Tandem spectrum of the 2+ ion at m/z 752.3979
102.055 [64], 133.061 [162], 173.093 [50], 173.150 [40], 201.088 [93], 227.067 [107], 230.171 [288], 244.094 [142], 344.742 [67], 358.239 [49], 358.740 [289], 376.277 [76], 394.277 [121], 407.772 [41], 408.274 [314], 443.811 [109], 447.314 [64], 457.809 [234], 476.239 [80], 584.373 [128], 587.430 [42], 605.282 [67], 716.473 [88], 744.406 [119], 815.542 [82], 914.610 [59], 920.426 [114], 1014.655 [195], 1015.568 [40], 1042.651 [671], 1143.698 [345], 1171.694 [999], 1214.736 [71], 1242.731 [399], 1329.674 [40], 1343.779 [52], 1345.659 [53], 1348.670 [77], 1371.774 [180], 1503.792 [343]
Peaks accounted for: {"y1": 376.277, "y2": 447.314, "y3": 584.373, "b2": 476.239, "b3": 605.282, "b6": 920.426, "p": 1503.792, "immonium E": 102.055, "tag ion": 230.171}
Candidates, best first:
  [+229.1629]-MDEISDHAK[+229.1629] (high)
PTMs: a TMT 6/10/11-plex tag on the N-terminus and a TMT 6/10/11-plex tag on K9; Molecular formula: C58[13C]8H108N14[15N]2O21S; Mass error: +0.5 ppm; Cleavages seen: 5 of 8; From protein: Eukaryotic translation initiation factor 5 (EIF5, P55010); Organism: Homo sapiens; Neutral mass: 1502.781 Da

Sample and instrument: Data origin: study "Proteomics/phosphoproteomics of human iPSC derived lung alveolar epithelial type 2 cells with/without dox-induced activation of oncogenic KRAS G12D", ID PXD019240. Sampled organism(s): Homo sapiens. Human iPSC-derived alveolar epithelial type 2 cells (iAEC2s) engineered with a doxycycline-inducible oncogenic KRAS G12D cassette were used to model the earliest events of lung adenocarcinoma initiation. Dox-exposed and vehicle-exposed cells were compared by TMT-labelled deep proteomics and phosphoproteomics; all eight samples were pooled in one TMT set, so every run holds both conditions. Conditions of this sample: strain: iPSC line with NKX2-1 GFP and SFTPC tdTomato reporters; material: iPSC-derived alveolar epithelial type 2 cells; genotype: doxycycline-inducible KRAS G12D in AAVS1; extract: whole proteome; tmt mix: doxycycline vs vehicle. Cleavage enzyme: trypsin. Instrument for these spectra: Q Exactive HF-X. Fragments with a clear isotope pattern were recalculated as singly charged ions.